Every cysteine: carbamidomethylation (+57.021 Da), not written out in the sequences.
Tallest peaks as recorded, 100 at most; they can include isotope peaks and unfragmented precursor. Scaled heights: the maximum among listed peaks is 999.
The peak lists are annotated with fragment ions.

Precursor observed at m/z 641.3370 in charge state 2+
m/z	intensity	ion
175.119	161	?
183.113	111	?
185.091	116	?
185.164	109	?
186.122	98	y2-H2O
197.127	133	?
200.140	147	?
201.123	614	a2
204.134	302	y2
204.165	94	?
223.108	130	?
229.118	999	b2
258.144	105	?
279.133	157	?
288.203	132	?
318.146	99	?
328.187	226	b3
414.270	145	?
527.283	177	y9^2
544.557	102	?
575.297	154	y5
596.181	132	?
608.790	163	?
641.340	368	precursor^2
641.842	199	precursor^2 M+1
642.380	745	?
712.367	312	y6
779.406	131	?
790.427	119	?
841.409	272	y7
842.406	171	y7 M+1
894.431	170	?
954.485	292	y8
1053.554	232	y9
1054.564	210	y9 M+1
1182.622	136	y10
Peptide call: VEVLEHIEEGK - near certain
PTMs: none | Formula: C56H92N14O20 | Theoretical neutral mass: 1280.6612 Da | Intensity explained: 60% | Cleavages seen: 7 of 10 | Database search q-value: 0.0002 | Protein's organism: Aquifex aeolicus | Neutral mass: 1280.659 Da

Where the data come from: The origin of the sample is Aquifex aeolicus. Recorded for this sample: strain: VF5; material: cells; medium: SME mineral medium with thiosulfate under H2/CO2; time: late exponential phase; extract: total protein extract (5% SDS), S-Trap digestion. Peptides were generated by digestion with trypsin. Acquisition details: instrument Q Exactive, fragmentation HCD.